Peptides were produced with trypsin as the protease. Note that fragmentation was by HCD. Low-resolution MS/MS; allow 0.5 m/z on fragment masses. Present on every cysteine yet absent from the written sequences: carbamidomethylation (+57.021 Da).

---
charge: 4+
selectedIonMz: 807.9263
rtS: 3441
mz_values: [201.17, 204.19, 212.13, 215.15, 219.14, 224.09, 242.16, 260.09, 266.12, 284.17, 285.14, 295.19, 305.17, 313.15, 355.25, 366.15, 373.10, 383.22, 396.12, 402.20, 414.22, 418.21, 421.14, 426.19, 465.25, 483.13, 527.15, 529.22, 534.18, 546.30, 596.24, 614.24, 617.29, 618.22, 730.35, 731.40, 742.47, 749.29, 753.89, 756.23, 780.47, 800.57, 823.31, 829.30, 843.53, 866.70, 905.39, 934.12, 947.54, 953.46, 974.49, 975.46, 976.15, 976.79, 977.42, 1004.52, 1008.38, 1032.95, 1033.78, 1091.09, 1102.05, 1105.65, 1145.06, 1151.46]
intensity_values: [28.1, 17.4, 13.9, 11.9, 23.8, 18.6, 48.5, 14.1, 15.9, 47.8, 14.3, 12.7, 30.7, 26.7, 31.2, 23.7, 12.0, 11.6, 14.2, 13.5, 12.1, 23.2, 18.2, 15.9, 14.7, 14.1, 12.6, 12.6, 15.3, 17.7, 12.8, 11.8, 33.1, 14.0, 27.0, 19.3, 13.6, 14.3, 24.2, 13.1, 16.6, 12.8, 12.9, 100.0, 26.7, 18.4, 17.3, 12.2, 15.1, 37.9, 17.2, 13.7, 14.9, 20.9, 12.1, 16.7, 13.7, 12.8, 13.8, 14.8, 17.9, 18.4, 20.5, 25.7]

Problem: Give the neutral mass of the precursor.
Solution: 3227.676 Da, where the mass equals 4 times (m/z − 1.00728).

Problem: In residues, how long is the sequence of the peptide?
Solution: Residues: 30.

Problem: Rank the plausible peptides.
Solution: ISTAGTTIPVSHISSNWKENMMLLAQLTGK
Probability: 0.99

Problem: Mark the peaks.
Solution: 201.17 is b2; 204.19 is y2; 284.17 is b3-H2O; 305.17 is y3; 355.25 is b4-H2O; 373.10 is b4; 402.20 is a5; 418.21 is y4; 546.30 is y5; 617.29 is y6; 618.22 is y6 iso1; 730.35 is y7; 843.53 is y8; 974.49 is y9; 976.15 is y17++; 1105.65 is y10; 1145.06 is y20++

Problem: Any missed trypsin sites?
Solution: Yes, 1; the enzyme did not cut after K18.